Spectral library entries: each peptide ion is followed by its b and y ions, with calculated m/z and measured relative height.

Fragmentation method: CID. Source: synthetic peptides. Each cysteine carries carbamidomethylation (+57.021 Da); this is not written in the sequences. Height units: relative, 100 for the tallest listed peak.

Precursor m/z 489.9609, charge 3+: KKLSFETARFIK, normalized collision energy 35
• 257.197  1 (b2)
• 367.216  2 (b6^2+)
• 368.229  10 (y6^2+)
• 407.265  2 (y3)
• 417.740  3 (b7^2+)
• 432.751  5 (y7^2+)
• 453.258  2 (b8^2+)
• 457.313  7 (b4)
• 506.285  2 (y8^2+)
• 531.309  2 (b9^2+)
• 549.801  10 (y9^2+)
• 563.366  1 (y4)
• 604.382  3 (b5)
• 606.343  30 (y10^2+)
• 634.404  3 (y5)
• 661.385  31 (b11^2+)
• 670.390  100 (y11^2+)
• 733.424  3 (b6)
• 735.451  3 (y6)

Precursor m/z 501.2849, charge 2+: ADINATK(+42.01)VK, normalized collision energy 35
• 147.113  5 (y1)
• 187.071  7 (b2)
• 246.181  16 (y2)
• 300.155  19 (b3)
• 408.253  99 (y7^2+)
• 414.198  17 (b4)
• 416.287  25 (y3)
• 465.766  5 (y8^2+)
• 485.235  40 (b5)
• 517.334  75 (y4)
• 586.283  10 (b6)
• 588.372  55 (y5)
• 702.414  100 (y6)
• 756.389  12 (b7)
• 815.499  24 (y7)
• 855.457  30 (b8)
• 930.525  1 (y8)

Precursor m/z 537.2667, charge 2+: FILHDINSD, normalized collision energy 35
• 221.077  42 (y2)
• 261.160  20 (b2)
• 335.120  17 (y3)
• 370.211  2 (b6^2+)
• 374.244  4 (b3)
• 407.190  3 (y7^2+)
• 427.232  15 (b7^2+)
• 448.204  37 (y4)
• 463.733  21 (y8^2+)
• 470.748  92 (b8^2+)
• 511.303  20 (b4)
• 563.231  7 (y5)
• 626.330  16 (b5)
• 700.290  14 (y6)
• 739.414  71 (b6)
• 813.374  43 (y7)
• 853.457  100 (b7)
• 926.458  5 (y8)
• 940.489  16 (b8)

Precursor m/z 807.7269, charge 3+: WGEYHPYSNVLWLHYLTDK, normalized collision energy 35
• 244.108  3 (b2)
• 262.140  5 (y2)
• 320.171  1 (y5^2+)
• 363.187  8 (y3)
• 373.151  19 (b3)
• 385.666  2 (b6^2+)
• 388.701  9 (y6^2+)
• 445.243  10 (y7^2+)
• 467.198  2 (b7^2+)
• 476.271  10 (y4)
• 510.714  2 (b8^2+)
• 536.214  9 (b4)
• 538.282  17 (y8^2+)
• 567.736  6 (b9^2+)
• 594.824  28 (y9^2+)
• 617.270  17 (b10^2+)
• 639.335  27 (y5)
• 644.358  7 (y10^2+)
• 673.273  50 (b5)
• 673.812  30 (b11^2+)
• 744.896  23 (y12^2+)
• 766.852  18 (b12^2+)
• 770.326  10 (b6)
• 776.394  91 (y6)
• 823.394  8 (b13^2+)
• 826.428  3 (y13^2+)
• 874.954  100 (y14^2+)
• 889.478  45 (y7)
• 891.923  20 (b14^2+)
• 933.389  2 (b7)
• 943.483  39 (y15^2+)
• 973.455  17 (b15^2+)
• 1020.421  7 (b8)
• 1025.015  11 (y16^2+)
• 1029.997  26 (b16^2+)
• 1075.557  66 (y8)
• 1080.521  15 (b17^2+)
• 1089.536  13 (y17^2+)
• 1118.047  26 (y18^2+)
• 1134.464  10 (b9)
• 1138.034  26 (b18^2+)
• 1188.641  21 (y9)
• 1233.532  23 (b10)
• 1287.710  6 (y10)
• 1346.616  13 (b11)
• 1401.753  3 (y11)
• 1488.785  2 (y12)
• 1532.696  2 (b12)
• 1645.780  3 (b13)
• 1748.901  1 (y14)

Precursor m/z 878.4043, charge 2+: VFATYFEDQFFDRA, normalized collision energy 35
• 318.181  5 (b3)
• 361.183  12 (y3)
• 419.229  7 (b4)
• 508.251  32 (y4)
• 582.292  12 (b5)
• 587.762  2 (y9^2+)
• 655.320  35 (y5)
• 669.293  6 (y10^2+)
• 719.817  6 (y11^2+)
• 729.361  10 (b6)
• 755.336  20 (y12^2+)
• 783.378  18 (y6)
• 828.870  8 (y13^2+)
• 833.880  100 (b13^2+)
• 858.403  16 (b7)
• 898.405  29 (y7)
• 973.430  13 (b8)
• 1027.448  35 (y8)
• 1101.489  14 (b9)
• 1174.516  85 (y9)
• 1248.557  24 (b10)
• 1337.580  33 (y10)
• 1395.626  13 (b11)
• 1438.627  15 (y11)
• 1509.664  14 (y12)
• 1510.652  15 (b12)

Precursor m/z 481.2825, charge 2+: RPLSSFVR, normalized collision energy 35
• 175.119  38 (y1)
• 254.161  2 (b2)
• 367.245  2 (b3)
• 394.227  4 (b7^2+)
• 403.232  20 (y7^2+)
• 454.277  2 (b4)
• 508.288  4 (y4)
• 541.309  7 (b5)
• 595.320  18 (y5)
• 688.378  38 (b6)
• 708.404  13 (y6)
• 787.446  60 (b7)
• 805.457  100 (y7)

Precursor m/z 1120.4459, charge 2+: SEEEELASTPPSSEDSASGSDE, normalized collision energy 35
• 604.210  1 (b5)
• 717.294  2 (b6)
• 788.331  4 (b7)
• 875.363  7 (b8)
• 976.411  37 (b9)
• 1073.463  1 (b10)
• 1257.548  2 (b12)
• 1264.481  100 (y13)
• 1365.529  8 (y14)
• 1452.561  4 (y15)
• 1523.598  4 (y16)
• 1636.682  1 (y17)
• 1746.719  2 (b17)
• 1894.767  1 (y19)